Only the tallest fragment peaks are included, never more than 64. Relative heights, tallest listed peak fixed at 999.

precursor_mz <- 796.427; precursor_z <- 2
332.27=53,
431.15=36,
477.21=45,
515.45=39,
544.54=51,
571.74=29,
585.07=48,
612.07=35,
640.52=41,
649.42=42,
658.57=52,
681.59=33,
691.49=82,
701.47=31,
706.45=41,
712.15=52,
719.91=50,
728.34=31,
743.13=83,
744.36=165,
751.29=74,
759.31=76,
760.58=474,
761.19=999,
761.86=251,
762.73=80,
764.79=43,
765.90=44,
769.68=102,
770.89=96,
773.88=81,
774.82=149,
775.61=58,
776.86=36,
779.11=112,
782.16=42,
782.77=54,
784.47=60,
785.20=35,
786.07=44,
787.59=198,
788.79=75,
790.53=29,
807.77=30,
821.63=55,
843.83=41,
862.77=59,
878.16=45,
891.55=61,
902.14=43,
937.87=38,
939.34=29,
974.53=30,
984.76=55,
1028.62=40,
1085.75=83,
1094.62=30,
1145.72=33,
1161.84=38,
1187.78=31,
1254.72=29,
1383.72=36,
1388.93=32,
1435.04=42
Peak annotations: y4 at 332.27; y5 at 431.15; y6 at 544.54; y8 at 790.53; y9 at 891.55; y10 at 1028.62; y11 at 1085.75; y13++ at 658.57; b6 at 701.47; b10 at 1161.84; b13 at 1388.93; b7-H2O at 784.47; precursor-H2O++ at 787.59
Suggested sequence: IYETGHTFVLVAGGK
Reliability: 0.45
Also possible: IYETGHTFVIVAGGK 0.45
Leucine and isoleucine cannot be told apart here.
Neutral mass: 1590.839 Da

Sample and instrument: The sample analysed here came from Eubacterium limosum. Recorded for this sample: strain: ATCC 8486; material: cells; medium: defined medium with 50 mM proline betaine; treatment: growth substrate proline betaine. Digestion was done with trypsin. Measurements were performed with Orbitrap Fusion as the instrument. Low-resolution MS/MS; allow 0.5 m/z on fragment masses.